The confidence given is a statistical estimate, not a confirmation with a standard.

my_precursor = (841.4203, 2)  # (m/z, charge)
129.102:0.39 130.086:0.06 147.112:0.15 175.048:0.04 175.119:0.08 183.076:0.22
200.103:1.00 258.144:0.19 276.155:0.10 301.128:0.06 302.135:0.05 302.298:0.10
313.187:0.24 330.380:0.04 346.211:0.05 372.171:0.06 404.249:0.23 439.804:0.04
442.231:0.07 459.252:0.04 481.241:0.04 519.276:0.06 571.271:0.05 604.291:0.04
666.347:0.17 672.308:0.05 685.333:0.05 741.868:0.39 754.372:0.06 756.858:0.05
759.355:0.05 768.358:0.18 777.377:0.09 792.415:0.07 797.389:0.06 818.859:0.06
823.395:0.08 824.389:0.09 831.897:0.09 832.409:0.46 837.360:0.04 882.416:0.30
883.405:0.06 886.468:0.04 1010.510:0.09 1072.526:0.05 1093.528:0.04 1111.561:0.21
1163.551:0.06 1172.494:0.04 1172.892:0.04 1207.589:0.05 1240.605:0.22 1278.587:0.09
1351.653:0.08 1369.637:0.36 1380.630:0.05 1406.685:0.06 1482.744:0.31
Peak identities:
147.112: y1+
276.155: y2+
404.249: y3+
519.276: y4+
666.347: y5+
882.416: y7+
1010.510: y8+
1111.561: y9+
1240.605: y10+
1369.637: y11+
685.333: y11++
1482.744: y12+
741.868: y12++
200.103: b2+
313.187: b3+
442.231: b4+
571.271: b5+
672.308: b6+
1163.551: b10+
1278.587: b11+
1406.685: b12+
768.358: b13++
129.102: y1-H2O+
130.086: y1-NH3+
258.144: y2-H2O+
777.377: y6-H2O+
1351.653: y11-H2O+
797.389: y13-NH3++
183.076: b2-NH3+
759.355: b13-H2O++
832.409: precursor-H2O++
Top candidate: AQIEETKSEFDKEK (firm)
Chemical formula: C72H116N18O28
Theoretical neutral mass: 1680.8206 Da
Error: +3.2 ppm
Matched intensity: 80%
Backbone bonds with an ion: 11 of 13
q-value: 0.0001
Neutral mass: 1680.826 Da

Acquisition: Proteins were subjected to digestion with trypsin.